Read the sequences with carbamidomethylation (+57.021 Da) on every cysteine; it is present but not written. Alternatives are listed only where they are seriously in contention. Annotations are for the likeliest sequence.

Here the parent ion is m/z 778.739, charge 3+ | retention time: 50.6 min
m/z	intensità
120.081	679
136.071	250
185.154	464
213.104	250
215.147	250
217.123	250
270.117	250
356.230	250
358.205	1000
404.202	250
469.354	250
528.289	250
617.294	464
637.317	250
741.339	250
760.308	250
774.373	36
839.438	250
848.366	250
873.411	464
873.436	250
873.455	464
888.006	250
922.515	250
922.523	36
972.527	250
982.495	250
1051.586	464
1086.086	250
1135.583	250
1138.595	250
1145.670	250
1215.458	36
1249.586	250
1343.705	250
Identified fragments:
y3 +PNK: 358.205
y8: 873.436
y10 +YV: 1135.583
y11 +N: 1249.586
b3 +INK: 356.230
b9: 972.527
int PSGFDI: 617.294
F immonium: 120.081
Best hit: INKLPSGFDINYVLDDTAPNK
Estimated probability: 90%
Modified residues: none; Chemical formula: C105H164N26O34; Share of listed intensity explained: 33%; Backbone bonds with an ion: 6 of 20; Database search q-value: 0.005; Order not fixed by the main ion series: I1-K3, L4-D9, Y12-V13, L14-A18, P19-K21

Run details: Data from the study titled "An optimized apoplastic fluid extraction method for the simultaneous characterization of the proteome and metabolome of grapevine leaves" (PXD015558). Taxon: Vitis vinifera. The study optimises a vacuum-infiltration-centrifugation method to extract apoplastic fluid from grapevine leaves for simultaneous proteome and metabolome profiling. Two cultivars, Trincadeira and Regent, were sampled from clonal plants. Proteins were fractionated by 1D gel and digested in-gel. Experimental condition: material: leaf apoplastic fluid; extract: apoplastic proteins, methanol/ammonium acetate precipitated, in-gel trypsin digest. Protein cleavage by trypsin. Instrument = TripleTOF 6600.